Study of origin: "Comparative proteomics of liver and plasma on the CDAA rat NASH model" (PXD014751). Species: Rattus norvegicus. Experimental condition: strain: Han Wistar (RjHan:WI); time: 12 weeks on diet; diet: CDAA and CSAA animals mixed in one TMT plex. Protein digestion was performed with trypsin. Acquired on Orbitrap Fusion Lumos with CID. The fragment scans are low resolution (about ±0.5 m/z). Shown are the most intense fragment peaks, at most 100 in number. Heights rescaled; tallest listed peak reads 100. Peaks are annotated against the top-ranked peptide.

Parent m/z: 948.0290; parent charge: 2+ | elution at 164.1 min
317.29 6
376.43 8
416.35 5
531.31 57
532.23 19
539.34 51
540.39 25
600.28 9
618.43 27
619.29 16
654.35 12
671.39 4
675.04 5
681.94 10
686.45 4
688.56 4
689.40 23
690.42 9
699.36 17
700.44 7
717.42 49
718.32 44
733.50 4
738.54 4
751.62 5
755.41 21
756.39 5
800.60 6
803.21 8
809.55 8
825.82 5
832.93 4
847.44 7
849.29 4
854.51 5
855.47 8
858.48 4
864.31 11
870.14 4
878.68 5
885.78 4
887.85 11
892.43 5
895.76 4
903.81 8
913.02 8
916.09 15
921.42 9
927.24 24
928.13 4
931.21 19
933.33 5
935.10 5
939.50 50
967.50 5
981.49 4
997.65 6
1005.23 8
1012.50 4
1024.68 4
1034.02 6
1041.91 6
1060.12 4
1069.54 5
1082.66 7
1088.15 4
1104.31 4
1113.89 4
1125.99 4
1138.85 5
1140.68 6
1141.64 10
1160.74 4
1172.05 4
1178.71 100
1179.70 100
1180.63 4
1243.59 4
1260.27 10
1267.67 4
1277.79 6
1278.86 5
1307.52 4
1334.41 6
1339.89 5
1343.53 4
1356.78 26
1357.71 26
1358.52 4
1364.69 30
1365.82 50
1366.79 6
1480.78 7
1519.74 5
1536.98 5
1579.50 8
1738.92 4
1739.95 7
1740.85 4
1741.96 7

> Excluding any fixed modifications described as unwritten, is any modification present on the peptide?
Reportable modification: yes; a TMT 6/10/11-plex tag on the N-terminus and a TMT 6/10/11-plex tag on K13.

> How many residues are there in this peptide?
Length: 13 residues.

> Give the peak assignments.
y1 at 376.43, y2 at 539.34, y3 at 654.35, y4 at 755.41, y5 at 854.51, y6 at 967.50, y8 at 1178.71, y9 at 1277.79, y10 at 1364.69, b1 at 317.29, b2 at 416.35, b3 at 531.31, b4 at 618.43, b5 at 717.42, b9 at 1140.68, b11 at 1356.78, b12 at 1519.74, y8-H2O at 1160.74, b4-H2O at 600.28, b5-H2O at 699.36, a5 at 689.40, prec-H2O^2+ at 939.50, b3 iso1 at 532.23, b5-H2O iso1 at 700.44, y4 iso1 at 756.39, y9 iso1 at 1278.86, b11 iso1 at 1357.71

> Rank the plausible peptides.
1. (tmt)-SVDSVPNLVTDYK(tmt) | high